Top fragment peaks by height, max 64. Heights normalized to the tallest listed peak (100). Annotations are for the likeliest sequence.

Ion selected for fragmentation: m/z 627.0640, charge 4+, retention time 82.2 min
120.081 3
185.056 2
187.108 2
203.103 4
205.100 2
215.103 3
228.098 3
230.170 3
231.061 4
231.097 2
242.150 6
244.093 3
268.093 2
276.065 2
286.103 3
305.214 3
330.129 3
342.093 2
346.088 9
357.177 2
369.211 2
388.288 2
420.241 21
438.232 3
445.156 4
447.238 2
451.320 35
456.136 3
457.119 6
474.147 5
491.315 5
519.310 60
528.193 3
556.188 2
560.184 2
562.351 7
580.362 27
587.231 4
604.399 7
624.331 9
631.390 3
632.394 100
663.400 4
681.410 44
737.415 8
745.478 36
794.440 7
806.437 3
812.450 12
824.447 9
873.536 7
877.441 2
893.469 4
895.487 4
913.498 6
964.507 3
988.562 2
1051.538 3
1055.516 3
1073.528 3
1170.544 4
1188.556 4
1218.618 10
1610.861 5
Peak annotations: 187.108 = internal DV-CO; 203.103 = internal TE-CO; 215.103 = internal DV; 231.061 = internal DD; 231.097 = internal TE; 242.150 = internal LQ; 244.093 = internal QD; 276.065 = internal DC[Carbamidomethyl]; 305.214 = whole tag; 330.129 = internal DDV; 346.088 = internal DDD; 357.177 = internal LQD; 420.241 = b1+; 445.156 = internal DDDV; 451.320 = y1+; 474.147 = internal QDDD; 491.315 = a2+; 519.310 = b2+; 562.351 = y2-H2O+; 580.362 = y2+; 604.399 = a3+; 632.394 = b3+; 663.400 = y3-H2O+; 681.410 = y3+; 745.478 = b4+; 794.440 = y4-H2O+; 812.450 = y4+; 873.536 = b5+; 895.487 = y5-H2O+; 913.498 = y5+; 988.562 = b6+; 1055.516 = y6-H2O+; 1073.528 = y6+; 1170.544 = y7-H2O+; 1188.556 = y7+; 1218.618 = b8+
Best hit: [TMTpro]-DVILQDDDVDC[Carbamidomethyl]TMTEK[TMTpro]
Assignment confidence: 99%
Elemental formula: C92[13C]14H175N21[15N]4O39S2; Calculated monoisotopic mass: 2504.2272 Da; Matched intensity: 82%; Bonds covered: 14 of 15; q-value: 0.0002; Organism: Rattus norvegicus; Order not fixed by the main ion series: none

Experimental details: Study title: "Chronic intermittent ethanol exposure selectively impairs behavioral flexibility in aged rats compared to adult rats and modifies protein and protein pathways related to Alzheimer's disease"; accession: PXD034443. The sample comes from Rattus norvegicus. Sample details: material: hippocampus; time: young adult (8 weeks old at start); tmt mix: ethanol gavage and water gavage rats; fraction: 9. The proteins underwent trypsin digestion. Instrument = Q Exactive HF.